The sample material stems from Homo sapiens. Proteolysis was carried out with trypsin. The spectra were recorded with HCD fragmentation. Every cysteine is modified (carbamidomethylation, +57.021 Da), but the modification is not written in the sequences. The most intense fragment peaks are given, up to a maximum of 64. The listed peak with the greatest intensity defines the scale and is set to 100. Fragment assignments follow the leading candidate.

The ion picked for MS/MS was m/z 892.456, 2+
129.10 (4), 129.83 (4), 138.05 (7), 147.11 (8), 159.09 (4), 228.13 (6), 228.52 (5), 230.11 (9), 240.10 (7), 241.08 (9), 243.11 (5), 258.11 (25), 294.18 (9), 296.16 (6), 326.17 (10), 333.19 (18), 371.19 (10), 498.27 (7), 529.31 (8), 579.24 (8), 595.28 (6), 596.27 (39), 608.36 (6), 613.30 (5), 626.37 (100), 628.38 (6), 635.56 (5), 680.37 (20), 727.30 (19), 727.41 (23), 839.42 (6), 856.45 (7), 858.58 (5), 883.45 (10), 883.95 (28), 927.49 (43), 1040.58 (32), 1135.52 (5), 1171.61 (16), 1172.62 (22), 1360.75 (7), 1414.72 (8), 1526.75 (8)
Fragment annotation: y1 +K at 147.11 | y2 +W at 333.19 | y4 +PV at 529.31 | y5 +P at 626.37 | y6 +T at 727.41 | y7 +E at 856.45 | y8 +A at 927.49 | y9 +L at 1040.58 | y10 +M at 1171.61 | b2 +QE at 258.11 | b3 +L at 371.19 | b5 +NQ at 613.30 | y1-H2O at 129.10 | b2-H2O at 240.10 | b2-NH3 at 241.08 | b5-H2O at 595.28 | b5-NH3 at 596.27 | b6-NH3 at 727.30 | a2 at 230.11 | parent-H2O++ at 883.45 | parent-NH3++ at 883.95 | int LN at 228.13 | int NQ at 243.11 | int PPV at 294.18 | int TPP at 296.16 | immonium W at 159.09 | y10 isotope at 1172.62
Possible peptides:
* QELNQMLAETPPVWK: 0.99
Elemental formula: C80H126N20O24S
Share of listed intensity explained: 80%
Backbone bonds with an ion: 11 of 14
Precursor neutral mass: 1782.897 Da
Stretches of unproven order: Q1-E2, N4-Q5, P12-V13